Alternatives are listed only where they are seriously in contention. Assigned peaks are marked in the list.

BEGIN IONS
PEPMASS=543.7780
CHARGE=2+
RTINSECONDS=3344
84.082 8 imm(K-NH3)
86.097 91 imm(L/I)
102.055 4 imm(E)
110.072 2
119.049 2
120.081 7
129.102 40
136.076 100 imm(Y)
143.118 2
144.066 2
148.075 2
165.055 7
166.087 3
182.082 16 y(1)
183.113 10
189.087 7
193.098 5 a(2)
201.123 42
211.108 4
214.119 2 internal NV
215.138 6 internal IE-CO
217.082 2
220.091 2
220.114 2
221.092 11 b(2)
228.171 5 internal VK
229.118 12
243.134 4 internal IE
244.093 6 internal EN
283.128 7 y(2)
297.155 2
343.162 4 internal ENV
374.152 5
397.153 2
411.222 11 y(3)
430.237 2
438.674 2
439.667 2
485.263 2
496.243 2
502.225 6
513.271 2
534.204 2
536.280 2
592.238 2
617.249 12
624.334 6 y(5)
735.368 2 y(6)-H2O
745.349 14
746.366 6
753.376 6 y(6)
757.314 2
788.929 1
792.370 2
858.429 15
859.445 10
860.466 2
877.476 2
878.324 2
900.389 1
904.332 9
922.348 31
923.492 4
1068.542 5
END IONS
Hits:
#1 YGIENVKTY	99%
Mods: none
Error: +2.0 ppm
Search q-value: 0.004
Protein's organism: Homo sapiens
Neutral mass: 1085.541 Da
Order taken from the database: Y1-G2, N5-V6

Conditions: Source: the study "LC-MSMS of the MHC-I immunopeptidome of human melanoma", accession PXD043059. The sample was taken from Homo sapiens. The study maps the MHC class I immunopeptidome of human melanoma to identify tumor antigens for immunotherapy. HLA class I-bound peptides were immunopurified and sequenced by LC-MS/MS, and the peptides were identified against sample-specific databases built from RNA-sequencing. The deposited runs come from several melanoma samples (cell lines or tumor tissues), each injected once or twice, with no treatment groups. The sample: extract: MHC class I immunoprecipitated peptides. The peptides were analyzed without enzymatic digestion. Source instrument: orbitrap.